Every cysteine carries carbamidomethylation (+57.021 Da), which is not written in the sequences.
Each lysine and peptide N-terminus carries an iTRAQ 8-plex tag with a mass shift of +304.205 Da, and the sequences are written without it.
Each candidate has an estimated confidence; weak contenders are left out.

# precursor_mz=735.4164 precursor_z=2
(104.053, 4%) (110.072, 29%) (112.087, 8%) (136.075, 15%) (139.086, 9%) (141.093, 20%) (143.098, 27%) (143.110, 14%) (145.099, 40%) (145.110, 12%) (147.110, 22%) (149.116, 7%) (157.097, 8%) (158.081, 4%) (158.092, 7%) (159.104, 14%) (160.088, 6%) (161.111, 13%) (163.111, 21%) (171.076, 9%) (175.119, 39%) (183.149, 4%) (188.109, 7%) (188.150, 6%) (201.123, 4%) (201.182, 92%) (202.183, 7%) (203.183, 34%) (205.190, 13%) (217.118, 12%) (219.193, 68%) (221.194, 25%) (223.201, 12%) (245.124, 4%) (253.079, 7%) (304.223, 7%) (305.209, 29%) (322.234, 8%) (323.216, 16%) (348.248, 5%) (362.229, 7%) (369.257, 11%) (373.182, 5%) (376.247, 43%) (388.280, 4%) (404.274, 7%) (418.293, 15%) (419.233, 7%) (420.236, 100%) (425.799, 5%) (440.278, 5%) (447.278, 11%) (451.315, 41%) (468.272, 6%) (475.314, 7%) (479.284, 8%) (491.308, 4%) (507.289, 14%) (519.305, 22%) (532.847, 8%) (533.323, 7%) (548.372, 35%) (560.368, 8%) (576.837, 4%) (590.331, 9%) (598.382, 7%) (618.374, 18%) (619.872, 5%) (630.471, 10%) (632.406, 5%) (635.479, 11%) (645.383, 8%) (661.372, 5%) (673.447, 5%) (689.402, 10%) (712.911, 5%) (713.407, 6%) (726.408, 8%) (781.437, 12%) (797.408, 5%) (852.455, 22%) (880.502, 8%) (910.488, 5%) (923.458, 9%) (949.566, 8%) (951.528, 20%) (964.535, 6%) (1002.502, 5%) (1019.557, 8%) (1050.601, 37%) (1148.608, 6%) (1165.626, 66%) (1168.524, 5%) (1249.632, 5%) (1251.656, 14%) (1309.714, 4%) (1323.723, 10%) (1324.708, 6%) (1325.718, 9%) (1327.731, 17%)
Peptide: DVVYVTVQSR
Estimated confidence: 0.99
Mods: only the fixed ones | Molecular formula: C58[13C]7H108N17[15N]O20 | Mass error: -0.7 ppm | Share of listed intensity explained: 24% | Neutral mass: 1468.818 Da
Fragment assignments:
m/z 112.087: imm. R-NH3
m/z 136.075: imm. Y
m/z 158.092: y1-NH3
m/z 175.119: y1
m/z 245.124: y2-NH3
m/z 373.182: y3-NH3
m/z 420.236: b1
m/z 491.308: a2
m/z 519.305: b2
m/z 590.331: y5
m/z 618.374: b3
m/z 689.402: y6
m/z 726.408: parent-H2O(2+)
m/z 781.437: b4
m/z 852.455: y7
m/z 880.502: b5
m/z 951.528: y8
m/z 1050.601: y9

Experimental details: organism=Penaeus vannamei. Recorded for this sample: material: hepatopancreas; treatment: white spot syndrome virus infection; time: 12 h post infection. Protease for the digest: trypsin. The instrument was Q Exactive HF.